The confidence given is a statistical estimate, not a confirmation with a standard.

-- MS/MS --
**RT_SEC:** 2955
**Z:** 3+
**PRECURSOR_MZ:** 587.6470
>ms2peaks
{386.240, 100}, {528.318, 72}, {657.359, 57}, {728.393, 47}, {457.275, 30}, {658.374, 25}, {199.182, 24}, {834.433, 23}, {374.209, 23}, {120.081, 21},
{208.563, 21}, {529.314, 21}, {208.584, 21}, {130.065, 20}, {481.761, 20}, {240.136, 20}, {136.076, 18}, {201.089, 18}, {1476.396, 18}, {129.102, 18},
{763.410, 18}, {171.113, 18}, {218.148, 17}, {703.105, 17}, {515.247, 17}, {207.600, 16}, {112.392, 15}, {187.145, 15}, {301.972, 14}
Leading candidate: LIM(ox)IFEAAGAAEAAPAAK
Probability: 0.99
Theoretical neutral mass: 1759.9179 Da | Precursor mass error: +0.7 ppm | Matched intensity: 64% | Cleavages seen: 9 of 17 | Neutral mass: 1759.919 Da | Residues the ladder does not order: L1-M3, I4-E6, A8-A10, P15-A16, A17-K18
Marked peaks: imm F at 120.081 | y1-H2O at 129.102 | a2 at 199.182 | EA internal at 201.089 | y2 at 218.148 | AAP internal at 240.136 | b3 at 374.209 | y4 at 386.240 | y5 at 457.275 | y6 at 528.318 | y7 at 657.359 | y8 at 728.393 | b6 at 763.410 | b7 at 834.433

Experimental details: Digest: trypsin. Setup: Q Exactive, HCD.